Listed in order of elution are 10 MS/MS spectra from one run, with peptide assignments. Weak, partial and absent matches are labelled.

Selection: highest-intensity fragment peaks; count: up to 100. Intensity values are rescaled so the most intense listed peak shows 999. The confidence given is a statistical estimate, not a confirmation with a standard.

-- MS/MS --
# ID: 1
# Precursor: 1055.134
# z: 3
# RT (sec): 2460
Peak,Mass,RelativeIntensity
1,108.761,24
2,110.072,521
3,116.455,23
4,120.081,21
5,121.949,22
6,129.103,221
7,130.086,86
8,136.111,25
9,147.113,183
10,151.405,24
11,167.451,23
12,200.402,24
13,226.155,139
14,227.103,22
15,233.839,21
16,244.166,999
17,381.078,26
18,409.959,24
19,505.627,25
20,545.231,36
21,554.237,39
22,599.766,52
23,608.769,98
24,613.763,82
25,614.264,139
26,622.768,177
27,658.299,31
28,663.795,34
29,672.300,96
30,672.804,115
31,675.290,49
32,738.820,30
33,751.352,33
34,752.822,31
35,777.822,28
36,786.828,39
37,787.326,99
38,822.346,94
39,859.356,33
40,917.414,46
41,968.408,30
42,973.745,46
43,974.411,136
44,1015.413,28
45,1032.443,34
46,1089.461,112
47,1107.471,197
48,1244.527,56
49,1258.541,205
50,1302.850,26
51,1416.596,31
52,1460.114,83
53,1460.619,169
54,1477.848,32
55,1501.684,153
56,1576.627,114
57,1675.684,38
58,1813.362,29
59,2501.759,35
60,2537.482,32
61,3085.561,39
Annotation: {"y1+ +K": 147.113, "y2+ +P": 244.166, "y13+": 1501.684, "y13++": 751.352, "b8+": 859.356, "b10+ +FT": 1107.471, "b10++": 554.237, "b11+ +H": 1244.527, "b11++": 622.768, "b12++ +V": 672.300, "b26++": 1460.114, "y1-H2O+": 129.103, "y1-NH3+": 130.086, "y2-H2O+": 226.155, "b10-H2O+": 1089.461, "b10-H2O++": 545.231, "b11-H2O++": 613.763, "b12-NH3++": 663.795, "b14-H2O++": 786.828, "b14-NH3++": 787.326, "b15-H2O++": 822.346, "int(PE)": 227.103, "Imm-H": 110.072, "Imm-F": 120.081, "b11-H2O++ M+1": 614.264, "b12++ M+1": 672.804, "b26++ M+1": 1460.619}
Suggested sequence: ENGGDRETFTHVC(cam)SAPEDIEC(cam)RAATDPK via the M+1 peak
How sure: highly likely, 90%
Bonds covered: 7 of 27
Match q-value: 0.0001

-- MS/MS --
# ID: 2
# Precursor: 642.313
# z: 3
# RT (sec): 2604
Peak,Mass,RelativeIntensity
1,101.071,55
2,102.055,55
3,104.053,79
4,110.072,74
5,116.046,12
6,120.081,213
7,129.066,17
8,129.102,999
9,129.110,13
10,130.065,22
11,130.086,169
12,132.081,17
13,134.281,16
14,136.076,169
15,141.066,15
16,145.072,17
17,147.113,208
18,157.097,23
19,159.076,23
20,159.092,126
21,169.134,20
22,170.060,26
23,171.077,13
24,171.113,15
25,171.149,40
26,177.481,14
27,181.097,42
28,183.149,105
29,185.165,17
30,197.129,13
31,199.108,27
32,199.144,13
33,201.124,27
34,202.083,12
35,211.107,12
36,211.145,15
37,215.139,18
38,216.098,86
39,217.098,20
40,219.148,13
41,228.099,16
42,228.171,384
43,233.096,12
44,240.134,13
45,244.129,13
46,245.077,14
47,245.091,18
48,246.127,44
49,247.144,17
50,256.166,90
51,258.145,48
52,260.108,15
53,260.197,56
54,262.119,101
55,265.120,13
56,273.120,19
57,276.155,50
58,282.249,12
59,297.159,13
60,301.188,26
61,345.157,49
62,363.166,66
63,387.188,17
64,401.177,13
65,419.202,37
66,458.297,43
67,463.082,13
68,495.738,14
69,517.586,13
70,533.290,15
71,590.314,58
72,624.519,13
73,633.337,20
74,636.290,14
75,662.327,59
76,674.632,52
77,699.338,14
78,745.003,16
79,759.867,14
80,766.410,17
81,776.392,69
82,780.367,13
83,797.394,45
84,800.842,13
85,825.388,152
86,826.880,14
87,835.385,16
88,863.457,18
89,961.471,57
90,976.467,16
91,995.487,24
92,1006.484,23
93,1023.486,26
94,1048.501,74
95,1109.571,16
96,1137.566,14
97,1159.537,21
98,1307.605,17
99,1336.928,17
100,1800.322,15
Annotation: {"y1+ +K": 147.113, "y2+ +E": 276.155, "y4+ +KE": 533.290, "y5+ +G": 590.314, "y6+ +W": 776.392, "y8+ +GQ": 961.471, "y9+ +S": 1048.501, "y11+ +MQ": 1307.605, "y14++ +FNT": 835.385, "b1+ +(cam)-V": 157.097, "b2+ +V": 256.166, "b14++": 825.388, "y1-NH3+": 130.086, "y2-H2O+": 258.145, "y3-H2O+": 387.188, "y10-NH3+": 1159.537, "y14-NH3++": 826.880, "a1+": 129.102, "a2+": 228.171, "int(NT)": 216.098, "int(VF-CO)": 219.148, "int(TM)": 233.096, "int(VF)": 247.144, "int(MQ)": 260.108, "int(FN)": 262.119, "int(QSG)": 273.120, "int(FNT-H2O)": 345.157, "int(FNT)": 363.166, "int(QSGQ)": 401.177, "Imm-Q": 101.071, "Imm-E": 102.055, "Imm-M": 104.053, "Imm-F": 120.081, "Imm-W": 159.092}
Suggested sequence: (cam)-VVFNTMQSGQWGKEEK
How sure: highly likely, 90%
Bonds covered: 10 of 15
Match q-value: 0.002

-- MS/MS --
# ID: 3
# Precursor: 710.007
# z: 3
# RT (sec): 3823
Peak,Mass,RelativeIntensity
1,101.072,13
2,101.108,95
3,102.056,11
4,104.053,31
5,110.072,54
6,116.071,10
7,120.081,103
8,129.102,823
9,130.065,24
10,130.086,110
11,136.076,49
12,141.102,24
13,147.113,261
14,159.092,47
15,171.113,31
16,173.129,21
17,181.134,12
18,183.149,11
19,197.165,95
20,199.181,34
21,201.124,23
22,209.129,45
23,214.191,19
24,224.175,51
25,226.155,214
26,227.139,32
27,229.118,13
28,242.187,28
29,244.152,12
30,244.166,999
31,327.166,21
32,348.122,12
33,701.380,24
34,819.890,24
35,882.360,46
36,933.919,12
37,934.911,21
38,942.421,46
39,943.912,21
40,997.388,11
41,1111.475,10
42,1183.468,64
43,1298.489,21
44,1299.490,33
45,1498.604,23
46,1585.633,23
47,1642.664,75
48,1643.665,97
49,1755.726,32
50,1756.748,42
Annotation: {"y1+ +K": 147.113, "y2+ +P": 244.166, "b2+ +KL": 242.187, "b7+": 701.380, "b16++": 942.421, "y1-H2O+": 129.102, "y1-NH3+": 130.086, "y2-H2O+": 226.155, "y2-NH3+": 227.139, "b2-H2O+": 224.175, "b3-H2O++": 141.102, "b16-NH3++": 933.919, "a1+": 101.108, "a2+": 214.191, "int(LG)": 171.113, "int(SL-CO)": 173.129, "int(SL)": 201.124, "int(LD)": 229.118, "int(TMD)": 348.122, "Imm-M": 104.053, "Imm-F": 120.081, "Imm-W": 159.092}
Suggested sequence: KLGSSLDWDRAC(cam)FTMDPK via the M+1 peak
How sure: about even, 60%

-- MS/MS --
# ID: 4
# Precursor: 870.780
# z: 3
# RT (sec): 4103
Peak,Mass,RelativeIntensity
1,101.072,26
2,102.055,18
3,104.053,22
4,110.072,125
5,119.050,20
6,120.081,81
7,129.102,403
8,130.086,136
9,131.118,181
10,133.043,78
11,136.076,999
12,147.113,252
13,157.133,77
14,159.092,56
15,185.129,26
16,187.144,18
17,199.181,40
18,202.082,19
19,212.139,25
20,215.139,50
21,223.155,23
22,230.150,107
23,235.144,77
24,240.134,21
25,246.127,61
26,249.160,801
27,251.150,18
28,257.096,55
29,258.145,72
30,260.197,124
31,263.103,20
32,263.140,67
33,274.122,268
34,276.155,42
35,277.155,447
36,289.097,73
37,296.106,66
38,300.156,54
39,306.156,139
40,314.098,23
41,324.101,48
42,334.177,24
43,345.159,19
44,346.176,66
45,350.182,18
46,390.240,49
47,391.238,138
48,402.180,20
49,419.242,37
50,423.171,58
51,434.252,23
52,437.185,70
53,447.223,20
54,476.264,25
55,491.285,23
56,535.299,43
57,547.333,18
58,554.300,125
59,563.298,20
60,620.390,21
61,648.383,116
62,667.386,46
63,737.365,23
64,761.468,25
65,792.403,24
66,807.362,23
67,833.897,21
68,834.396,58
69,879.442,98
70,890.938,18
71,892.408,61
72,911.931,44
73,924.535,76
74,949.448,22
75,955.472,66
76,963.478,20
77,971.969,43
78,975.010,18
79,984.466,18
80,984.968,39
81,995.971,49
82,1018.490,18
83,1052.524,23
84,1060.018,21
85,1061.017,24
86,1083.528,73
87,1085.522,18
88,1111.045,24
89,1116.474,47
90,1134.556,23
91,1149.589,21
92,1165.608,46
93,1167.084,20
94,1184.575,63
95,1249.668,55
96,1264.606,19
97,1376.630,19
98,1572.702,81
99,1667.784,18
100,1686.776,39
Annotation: {"y1+ +K": 147.113, "y2+ +L": 260.197, "y3+ +M": 391.238, "y4+ +Y": 554.300, "y5+ +L": 667.386, "y7+ +C(cam)Q": 955.472, "y9+ +GA": 1083.528, "y10+ +T": 1184.575, "y14+": 1572.702, "y16++ +HI": 911.931, "y18++ +PA": 995.971, "y19++ +K": 1060.018, "y21++ +LT": 1167.084, "b2+ +YL": 277.155, "b3+ +L": 390.240, "b4+ +T": 491.285, "b8+": 924.535, "b15++": 792.403, "b18++ +AC(cam)Q": 971.969, "y1-H2O+": 129.102, "y1-NH3+": 130.086, "y15-H2O+": 1667.784, "y15-H2O++": 834.396, "a2+": 249.160, "int(LT-CO)": 187.144, "int(TK-H2O)": 212.139, "int(LT)": 215.139, "int(HI-CO)": 223.155, "int(TK)": 230.150, "int(IGS-H2O)": 240.134, "int(HI)": 251.150, "int(IGS)": 258.145, "int(C(cam)Q)": 289.097, "int(PAH)": 306.156, "int(C(cam)QL)": 402.180, "int(PAHI)": 419.242, "int(KPAH)": 434.252, "int(PAHIG)": 476.264, "Imm-Q": 101.072, "Imm-E": 102.055, "Imm-M": 104.053, "Imm-H": 110.072, "Imm-C(cam)": 133.043, "Imm-Y": 136.076}
Suggested sequence: YLLTKPAHIGSEDTGAC(cam)QLYMLK via the M+1 peak
How sure: almost certain, 99%
Bonds covered: 16 of 22
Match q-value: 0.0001

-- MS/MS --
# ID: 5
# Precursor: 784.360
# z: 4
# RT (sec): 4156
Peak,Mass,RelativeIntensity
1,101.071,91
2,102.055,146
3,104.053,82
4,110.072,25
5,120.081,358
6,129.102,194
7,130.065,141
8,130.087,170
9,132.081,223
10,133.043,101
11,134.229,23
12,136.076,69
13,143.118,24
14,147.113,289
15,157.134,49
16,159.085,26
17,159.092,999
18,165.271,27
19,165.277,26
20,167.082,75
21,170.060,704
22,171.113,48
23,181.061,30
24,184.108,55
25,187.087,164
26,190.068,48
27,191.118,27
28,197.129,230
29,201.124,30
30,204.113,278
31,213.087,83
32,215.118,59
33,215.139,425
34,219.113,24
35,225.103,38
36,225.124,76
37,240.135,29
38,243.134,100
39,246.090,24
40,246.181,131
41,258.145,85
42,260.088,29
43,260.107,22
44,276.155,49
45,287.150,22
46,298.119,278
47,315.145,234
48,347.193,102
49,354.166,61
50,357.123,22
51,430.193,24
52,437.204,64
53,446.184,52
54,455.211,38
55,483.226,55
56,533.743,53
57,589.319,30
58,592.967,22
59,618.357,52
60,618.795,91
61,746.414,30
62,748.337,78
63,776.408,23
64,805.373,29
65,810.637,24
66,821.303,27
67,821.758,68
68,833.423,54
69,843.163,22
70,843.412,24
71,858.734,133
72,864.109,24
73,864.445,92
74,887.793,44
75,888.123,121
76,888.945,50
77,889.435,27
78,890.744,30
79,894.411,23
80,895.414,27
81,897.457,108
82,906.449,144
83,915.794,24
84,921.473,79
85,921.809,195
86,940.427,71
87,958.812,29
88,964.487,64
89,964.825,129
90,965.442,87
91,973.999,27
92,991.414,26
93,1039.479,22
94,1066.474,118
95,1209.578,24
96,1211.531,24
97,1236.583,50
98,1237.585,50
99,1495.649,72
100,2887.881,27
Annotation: {"y1+ +K": 147.113, "y2+ +V": 246.181, "y5+ +SRE": 618.357, "y6+ +Q": 746.414, "y7+ +C(cam)": 906.449, "y8+ +C(cam)": 1066.474, "y8++": 533.743, "y10+ +GL": 1236.583, "y10++": 618.795, "y13++ +GSD": 748.337, "b2+ +WQ": 315.145, "b3+ +M": 446.184, "y1-H2O+": 129.102, "y1-NH3+": 130.087, "b2-NH3+": 298.119, "a2+": 287.150, "int(IGS-H2O)": 240.135, "int(IGS)": 258.145, "int(GSD)": 260.088, "Imm-Q": 101.071, "Imm-E": 102.055, "Imm-M": 104.053, "Imm-F": 120.081, "Imm-C(cam)": 133.043, "Imm-Y": 136.076, "Imm-W": 159.092, "y10+ M+1": 1237.585}
Suggested sequence: WQMNPYDRGSAFAIGSDGLC(cam)C(cam)QSREVK via the M+2 peak
How sure: highly likely, 90%
Bonds covered: 10 of 26
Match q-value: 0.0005

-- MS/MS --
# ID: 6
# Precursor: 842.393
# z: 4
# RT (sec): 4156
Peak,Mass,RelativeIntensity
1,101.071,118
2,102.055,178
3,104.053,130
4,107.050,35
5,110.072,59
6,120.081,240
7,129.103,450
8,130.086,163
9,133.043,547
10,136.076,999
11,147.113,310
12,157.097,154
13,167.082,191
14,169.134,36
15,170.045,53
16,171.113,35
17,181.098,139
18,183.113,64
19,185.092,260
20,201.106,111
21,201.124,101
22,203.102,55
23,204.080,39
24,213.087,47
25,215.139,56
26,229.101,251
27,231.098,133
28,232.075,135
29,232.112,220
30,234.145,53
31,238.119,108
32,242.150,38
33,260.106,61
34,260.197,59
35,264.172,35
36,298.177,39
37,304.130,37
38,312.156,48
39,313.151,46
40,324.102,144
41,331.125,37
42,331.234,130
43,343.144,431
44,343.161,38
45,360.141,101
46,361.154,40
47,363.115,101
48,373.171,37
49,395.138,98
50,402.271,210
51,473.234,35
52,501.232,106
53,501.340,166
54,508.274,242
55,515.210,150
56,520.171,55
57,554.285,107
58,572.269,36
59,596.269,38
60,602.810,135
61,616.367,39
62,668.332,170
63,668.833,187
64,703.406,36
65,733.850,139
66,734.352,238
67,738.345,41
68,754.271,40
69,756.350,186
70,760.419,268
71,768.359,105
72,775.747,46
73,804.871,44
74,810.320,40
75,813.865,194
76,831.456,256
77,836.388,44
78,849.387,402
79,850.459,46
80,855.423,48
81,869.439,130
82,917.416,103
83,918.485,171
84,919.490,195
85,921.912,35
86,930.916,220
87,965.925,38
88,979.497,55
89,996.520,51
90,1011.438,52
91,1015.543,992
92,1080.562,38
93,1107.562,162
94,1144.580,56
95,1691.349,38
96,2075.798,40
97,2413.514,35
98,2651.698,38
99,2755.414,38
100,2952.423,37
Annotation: {"y1+ +K": 147.113, "y2+ +I": 260.197, "y3+ +A": 331.234, "y4+ +A": 402.271, "y5+ +V": 501.340, "y6+ +D": 616.367, "y8+ +GS": 760.419, "y9+ +A": 831.456, "y10+ +S": 918.485, "y11+ +P": 1015.543, "y11++": 508.274, "y12+ +E": 1144.580, "b7+": 850.459, "b8+ +E": 979.497, "b9+ +Q": 1107.562, "b9++": 554.285, "b10++ +P": 602.810, "b11++ +M": 668.332, "b12++ +M": 733.850, "b13++ +C(cam)": 813.865, "b14++ +A": 849.387, "b15++ +Y": 930.916, "y1-H2O+": 129.103, "y1-NH3+": 130.086, "b15-H2O++": 921.912, "a2+": 264.172, "int(PS-CO)": 157.097, "int(PS-H2O)": 167.082, "int(LG)": 171.113, "int(VT-H2O)": 183.113, "int(PS)": 185.092, "int(PM-CO)": 201.106, "int(VT)": 201.124, "int(TE-CO)": 203.102, "int(C(cam)A-CO)": 204.080, "int(TE-H2O)": 213.087, "int(PM)": 229.101, "int(TE)": 231.098, "int(C(cam)A)": 232.075, "int(C(cam)V-CO)": 232.112, "int(VAA)": 242.150, "int(C(cam)V)": 260.106, "int(PSAG)": 313.151, "int(YC(cam))": 324.102, "int(AGSD)": 331.125, "int(C(cam)VT-H2O)": 343.144, "int(PMM)": 360.141, "int(C(cam)VT)": 361.154, "int(MC(cam)A)": 363.115, "int(SDVA)": 373.171, "int(C(cam)AY)": 395.138, "int(PSAGSD)": 515.210, "int(PMMC(cam))": 520.171, "int(PMMC(cam)AY)": 754.271, "Imm-Q": 101.071, "Imm-E": 102.055, "Imm-M": 104.053, "Imm-C(cam)": 133.043, "Imm-Y": 136.076, "b11++ M+1": 668.833, "b12++ M+1": 734.352, "y10+ M+1": 919.490}
Suggested sequence: KYLGRMTEQPMMC(cam)AYC(cam)VTEPSAGSDVAAIK via the M+2 peak
How sure: almost certain, 99%
Bonds covered: 20 of 29
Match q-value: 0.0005

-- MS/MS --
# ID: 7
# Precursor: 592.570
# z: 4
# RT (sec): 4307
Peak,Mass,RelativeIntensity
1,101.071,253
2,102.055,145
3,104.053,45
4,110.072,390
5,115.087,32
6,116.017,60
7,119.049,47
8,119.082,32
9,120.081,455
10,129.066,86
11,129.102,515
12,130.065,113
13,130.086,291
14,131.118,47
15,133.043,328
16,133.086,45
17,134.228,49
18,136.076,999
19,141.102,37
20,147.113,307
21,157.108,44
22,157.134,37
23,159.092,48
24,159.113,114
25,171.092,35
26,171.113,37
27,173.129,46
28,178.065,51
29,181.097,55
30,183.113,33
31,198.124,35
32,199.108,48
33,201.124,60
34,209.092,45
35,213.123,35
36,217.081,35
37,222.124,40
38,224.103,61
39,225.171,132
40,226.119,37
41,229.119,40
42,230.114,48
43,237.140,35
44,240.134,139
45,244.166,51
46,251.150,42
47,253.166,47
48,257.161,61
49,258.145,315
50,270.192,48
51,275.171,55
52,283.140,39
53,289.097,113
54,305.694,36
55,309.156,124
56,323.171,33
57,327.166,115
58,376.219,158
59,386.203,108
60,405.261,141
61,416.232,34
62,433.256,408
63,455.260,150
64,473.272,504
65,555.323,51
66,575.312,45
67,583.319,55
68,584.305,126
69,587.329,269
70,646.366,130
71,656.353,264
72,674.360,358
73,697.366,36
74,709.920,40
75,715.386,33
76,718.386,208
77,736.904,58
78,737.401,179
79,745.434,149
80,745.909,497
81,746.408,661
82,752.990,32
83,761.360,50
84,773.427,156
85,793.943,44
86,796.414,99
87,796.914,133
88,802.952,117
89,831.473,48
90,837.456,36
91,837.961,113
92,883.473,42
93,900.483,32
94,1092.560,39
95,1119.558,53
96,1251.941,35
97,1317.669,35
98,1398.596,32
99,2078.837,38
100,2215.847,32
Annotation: {"y1+ +K": 147.113, "y2+ +Q": 275.171, "y3+ +T": 376.219, "y4+ +P": 473.272, "y4++": 237.140, "y6+ +C(cam)Q": 761.360, "y13++": 796.414, "b2+ +RL": 270.192, "b3+ +Y": 433.256, "b5+ +PG": 587.329, "b6+ +S": 674.360, "b7+ +V": 773.427, "b10++ +YGR": 575.312, "b13++ +LID": 745.909, "b18+++": 697.366, "y1-H2O+": 129.102, "y1-NH3+": 130.086, "y2-H2O+": 257.161, "y2-NH3+": 258.145, "y4-H2O+": 455.260, "y5-H2O+": 583.319, "y5-NH3+": 584.305, "b2-NH3+": 253.166, "b3-NH3+": 416.232, "b6-H2O+": 656.353, "b13-H2O++": 736.904, "b13-NH3++": 737.401, "b14-NH3++": 793.943, "a3+": 405.261, "a6+": 646.366, "a7+": 745.434, "int(PT-CO)": 171.113, "int(PT-H2O)": 181.097, "int(QP-CO)": 198.124, "int(PT)": 199.108, "int(ID-CO)": 201.124, "int(QP)": 226.119, "int(ID)": 229.119, "int(TQ)": 230.114, "int(C(cam)Q)": 289.097, "int(QPT-H2O)": 309.156, "int(QPT)": 327.166, "Imm-Q": 101.071, "Imm-C(cam)": 133.043, "Imm-Y": 136.076, "b13++ M+1": 746.408, "y13++ M+1": 796.914}
Suggested sequence: RLYPGSVYGRLIDLC(cam)QPTQK via the M+3 peak
How sure: almost certain, 99%
Bonds covered: 12 of 19
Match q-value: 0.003

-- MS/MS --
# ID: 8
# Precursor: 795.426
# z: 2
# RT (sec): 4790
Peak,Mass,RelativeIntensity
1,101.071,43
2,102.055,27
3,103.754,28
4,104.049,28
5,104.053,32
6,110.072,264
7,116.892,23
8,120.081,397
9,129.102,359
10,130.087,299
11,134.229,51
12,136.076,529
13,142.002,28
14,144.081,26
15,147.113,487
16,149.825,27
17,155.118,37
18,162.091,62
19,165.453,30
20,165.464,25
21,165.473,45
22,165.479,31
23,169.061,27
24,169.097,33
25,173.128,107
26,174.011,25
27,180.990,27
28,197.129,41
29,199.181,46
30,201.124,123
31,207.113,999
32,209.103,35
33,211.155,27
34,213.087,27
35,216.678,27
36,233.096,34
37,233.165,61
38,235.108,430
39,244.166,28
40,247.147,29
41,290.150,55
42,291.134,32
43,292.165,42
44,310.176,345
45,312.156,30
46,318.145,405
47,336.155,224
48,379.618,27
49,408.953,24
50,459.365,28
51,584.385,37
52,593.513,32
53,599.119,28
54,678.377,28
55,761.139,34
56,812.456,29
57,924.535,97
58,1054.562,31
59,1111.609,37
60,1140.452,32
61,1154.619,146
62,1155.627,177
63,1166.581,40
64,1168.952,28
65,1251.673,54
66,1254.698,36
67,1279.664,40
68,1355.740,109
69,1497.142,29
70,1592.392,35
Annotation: {"y1+ +K": 147.113, "y2+ +Y": 310.176, "y7+": 924.535, "y9+ +TE": 1154.619, "b2+ +SF": 235.108, "b3+ +T": 336.155, "b10+": 1166.581, "b11+ +I": 1279.664, "y1-H2O+": 129.102, "y1-NH3+": 130.087, "y2-H2O+": 292.165, "b3-H2O+": 318.145, "a2+": 207.113, "a11+": 1251.673, "int(TV-CO)": 173.128, "int(TV)": 201.124, "int(TM)": 233.096, "Imm-E": 102.055, "Imm-M": 104.053, "Imm-F": 120.081, "Imm-Y": 136.076, "y9+ M+1": 1155.627}
Suggested sequence: SFTVTELRTMIYK via the M+1 peak
How sure: almost certain, 99%
Bonds covered: 7 of 12
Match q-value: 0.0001

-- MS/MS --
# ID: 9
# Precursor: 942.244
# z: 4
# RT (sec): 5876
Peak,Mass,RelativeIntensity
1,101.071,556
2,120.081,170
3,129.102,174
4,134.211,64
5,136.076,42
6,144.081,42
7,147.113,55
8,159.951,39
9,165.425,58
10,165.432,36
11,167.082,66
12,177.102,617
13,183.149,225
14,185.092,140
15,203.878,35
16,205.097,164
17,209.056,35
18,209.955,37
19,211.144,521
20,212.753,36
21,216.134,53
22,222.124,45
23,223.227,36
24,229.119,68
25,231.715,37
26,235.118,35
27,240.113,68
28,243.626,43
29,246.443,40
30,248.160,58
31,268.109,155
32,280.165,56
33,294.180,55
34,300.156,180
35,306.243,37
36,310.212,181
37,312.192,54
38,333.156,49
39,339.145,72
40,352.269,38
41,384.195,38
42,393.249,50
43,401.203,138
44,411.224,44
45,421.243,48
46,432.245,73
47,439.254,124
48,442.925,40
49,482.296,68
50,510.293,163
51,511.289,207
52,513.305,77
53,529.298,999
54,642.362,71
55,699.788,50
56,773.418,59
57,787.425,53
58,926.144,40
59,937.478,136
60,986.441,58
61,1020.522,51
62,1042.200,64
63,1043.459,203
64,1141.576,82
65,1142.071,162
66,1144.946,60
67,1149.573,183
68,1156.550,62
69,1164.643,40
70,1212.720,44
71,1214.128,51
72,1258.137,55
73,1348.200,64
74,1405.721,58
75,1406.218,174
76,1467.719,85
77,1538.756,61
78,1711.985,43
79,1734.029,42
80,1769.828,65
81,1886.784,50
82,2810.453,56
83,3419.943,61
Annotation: {"y1+ +K": 147.113, "y2+ +T": 248.160, "y4+ +PS": 432.245, "y5+ +P": 529.298, "y7+ +ML": 773.418, "y21++": 1149.573, "y26+": 2810.453, "y26++": 1405.721, "y26+++": 937.478, "y32+++": 1144.946, "b2+ +GF": 205.097, "b3+ +Q": 333.156, "b6+ +PLV": 642.362, "y1-H2O+": 129.102, "y5-H2O+": 511.289, "y25-H2O++": 1348.200, "a2+": 177.102, "int(VEA)": 300.156, "int(PLV)": 310.212, "int(EALP)": 411.224, "int(PLVE)": 439.254, "int(PLVEA)": 510.293, "int(PSISK)": 513.305, "Imm-Q": 101.071, "Imm-F": 120.081, "y26++ M+1": 1406.218}
Suggested sequence: GFQPLVEALPSISKPHSTSTVRESSLQDMLPPSTK via the M+1 peak
How sure: highly likely, 90%
Bonds covered: 10 of 34
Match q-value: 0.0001

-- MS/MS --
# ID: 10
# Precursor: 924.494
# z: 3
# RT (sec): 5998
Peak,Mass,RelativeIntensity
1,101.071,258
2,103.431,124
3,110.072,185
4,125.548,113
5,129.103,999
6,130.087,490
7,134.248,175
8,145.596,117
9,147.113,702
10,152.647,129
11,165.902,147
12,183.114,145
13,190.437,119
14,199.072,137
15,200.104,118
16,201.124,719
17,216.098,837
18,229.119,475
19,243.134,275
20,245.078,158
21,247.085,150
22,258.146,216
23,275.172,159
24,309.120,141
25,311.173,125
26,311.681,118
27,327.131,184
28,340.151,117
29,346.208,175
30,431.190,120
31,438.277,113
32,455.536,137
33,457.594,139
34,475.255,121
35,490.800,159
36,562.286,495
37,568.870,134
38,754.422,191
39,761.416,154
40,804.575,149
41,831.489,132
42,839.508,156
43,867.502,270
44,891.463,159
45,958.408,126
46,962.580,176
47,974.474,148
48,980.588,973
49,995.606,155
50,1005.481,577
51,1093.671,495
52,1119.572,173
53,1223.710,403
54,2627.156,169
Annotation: {"y1+ +K": 147.113, "y2+ +Q": 275.172, "y3+ +A": 346.208, "y4+ +E": 475.255, "y5+ +S": 562.286, "y7+ +AK": 761.416, "y9+ +DE": 1005.481, "b2+ +EV": 229.119, "b7+": 754.422, "b8+ +L": 867.502, "b9+ +L": 980.588, "b9++": 490.800, "b10+ +L": 1093.671, "y1-H2O+": 129.103, "y1-NH3+": 130.087, "y2-NH3+": 258.146, "b9-H2O+": 962.580, "a2+": 201.124, "a8+": 839.508, "int(AQ)": 200.104, "int(SQ)": 216.098, "int(LE)": 243.134, "int(DE)": 245.078, "int(SQSQ)": 431.190, "Imm-Q": 101.071}
Suggested sequence: EVAGLRQLLLESQSQLDEAKSEAQK via the M+1 peak
How sure: almost certain, 99%
Bonds covered: 12 of 24
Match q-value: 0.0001

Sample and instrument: Species sampled: Mus musculus. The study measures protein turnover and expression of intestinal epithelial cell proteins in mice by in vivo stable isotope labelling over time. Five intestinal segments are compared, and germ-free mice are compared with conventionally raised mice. Digestion protease: trypsin. Spectra were acquired by HCD fragmentation.